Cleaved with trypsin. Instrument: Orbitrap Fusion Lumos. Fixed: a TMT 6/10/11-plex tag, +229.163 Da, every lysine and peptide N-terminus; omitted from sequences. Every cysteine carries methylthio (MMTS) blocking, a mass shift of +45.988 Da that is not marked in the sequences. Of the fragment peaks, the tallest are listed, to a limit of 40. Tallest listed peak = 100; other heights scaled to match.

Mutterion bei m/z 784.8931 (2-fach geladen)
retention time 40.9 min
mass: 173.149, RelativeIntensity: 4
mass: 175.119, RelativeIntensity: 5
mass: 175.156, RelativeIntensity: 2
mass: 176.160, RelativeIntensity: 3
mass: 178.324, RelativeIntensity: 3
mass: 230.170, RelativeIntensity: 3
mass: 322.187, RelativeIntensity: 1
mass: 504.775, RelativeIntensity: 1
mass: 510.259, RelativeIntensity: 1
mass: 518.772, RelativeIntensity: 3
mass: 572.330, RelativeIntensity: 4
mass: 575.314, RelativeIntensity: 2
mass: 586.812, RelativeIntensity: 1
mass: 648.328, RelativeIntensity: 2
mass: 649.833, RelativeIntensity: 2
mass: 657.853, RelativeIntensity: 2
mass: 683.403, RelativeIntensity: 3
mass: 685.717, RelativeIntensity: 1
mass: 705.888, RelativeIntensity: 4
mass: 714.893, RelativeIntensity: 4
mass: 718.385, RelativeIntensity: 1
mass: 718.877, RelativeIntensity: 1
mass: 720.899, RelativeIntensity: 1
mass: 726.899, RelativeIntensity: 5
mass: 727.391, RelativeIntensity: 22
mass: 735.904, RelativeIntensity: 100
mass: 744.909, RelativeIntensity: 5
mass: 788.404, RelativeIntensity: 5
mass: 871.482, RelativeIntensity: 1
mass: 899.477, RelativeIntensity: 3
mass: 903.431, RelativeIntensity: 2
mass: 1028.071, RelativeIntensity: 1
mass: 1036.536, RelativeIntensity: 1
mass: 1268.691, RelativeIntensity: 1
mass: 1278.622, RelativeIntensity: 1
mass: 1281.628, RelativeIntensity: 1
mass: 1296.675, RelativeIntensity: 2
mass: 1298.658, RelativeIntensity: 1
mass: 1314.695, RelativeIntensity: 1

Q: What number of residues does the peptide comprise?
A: It contains 10 residues.

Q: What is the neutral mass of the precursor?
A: The neutral mass is 1567.772 Da, from (m/z − 1.00728) × 2.

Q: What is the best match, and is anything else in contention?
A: S[Phospho]LRDSEHIFR
Probability correct: 99%
Alternatives: none found

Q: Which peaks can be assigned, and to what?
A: 175.119 is y1 +R, 322.187 is y2 +F, 572.330 is y4 +HI, 788.404 is y6 +SE, 903.431 is y7 +D, 586.812 is y9^2 +LR, 683.403 is b4-H3PO4, 899.477 is b6-H3PO4, 1036.536 is b7-H3PO4, 518.772 is b7-H3PO4^2, 575.314 is b8-H3PO4^2, 735.904 is precursor-H3PO4^2, 230.170 is tag ion

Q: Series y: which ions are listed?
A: y1, y2, y4, y6, y7 and y9.

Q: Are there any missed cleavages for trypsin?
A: No cut occurred after R3, so the count is 1.

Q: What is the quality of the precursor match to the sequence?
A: Error +0.4 ppm vs. calculated m/z 784.8928.